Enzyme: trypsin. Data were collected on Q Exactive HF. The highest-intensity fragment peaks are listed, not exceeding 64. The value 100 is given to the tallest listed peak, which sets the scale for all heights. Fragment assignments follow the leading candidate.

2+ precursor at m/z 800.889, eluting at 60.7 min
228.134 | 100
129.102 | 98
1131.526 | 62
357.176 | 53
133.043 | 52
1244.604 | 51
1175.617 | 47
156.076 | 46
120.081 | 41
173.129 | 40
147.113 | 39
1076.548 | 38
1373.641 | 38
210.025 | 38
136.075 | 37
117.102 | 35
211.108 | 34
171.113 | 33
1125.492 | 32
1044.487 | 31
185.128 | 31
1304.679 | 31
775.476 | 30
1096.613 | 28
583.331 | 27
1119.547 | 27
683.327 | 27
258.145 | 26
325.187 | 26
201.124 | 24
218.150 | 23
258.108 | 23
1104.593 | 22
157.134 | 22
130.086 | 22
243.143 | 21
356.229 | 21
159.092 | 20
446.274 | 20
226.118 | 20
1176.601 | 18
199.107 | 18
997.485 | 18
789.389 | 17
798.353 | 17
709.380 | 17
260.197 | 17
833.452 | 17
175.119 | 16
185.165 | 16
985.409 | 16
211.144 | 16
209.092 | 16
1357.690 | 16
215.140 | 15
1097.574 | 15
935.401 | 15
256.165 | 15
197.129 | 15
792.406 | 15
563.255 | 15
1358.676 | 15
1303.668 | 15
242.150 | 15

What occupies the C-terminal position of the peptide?
Lysine, written K.

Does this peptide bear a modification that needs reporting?
No.

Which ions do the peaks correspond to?
y1	147.113
y2	260.197
y3	446.274
y4	583.331
y9	1044.487
y10	1131.526
y11	1244.604
y12	1373.641
b2	228.134
b3	357.176
y1-H2O	129.102
y1-NH3	130.086
b2-NH3	211.108
b7-H2O	683.327
b8-H2O	798.353
int(LSG)	258.145
imm. W	159.092

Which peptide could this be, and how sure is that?
VQELSGSDMAHWLK - very likely, 90%

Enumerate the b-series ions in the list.
b2 and b3.

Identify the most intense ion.
The peak at m/z 228.134 belongs to b2, i.e. the first 2 residues (VQ), charge 1+.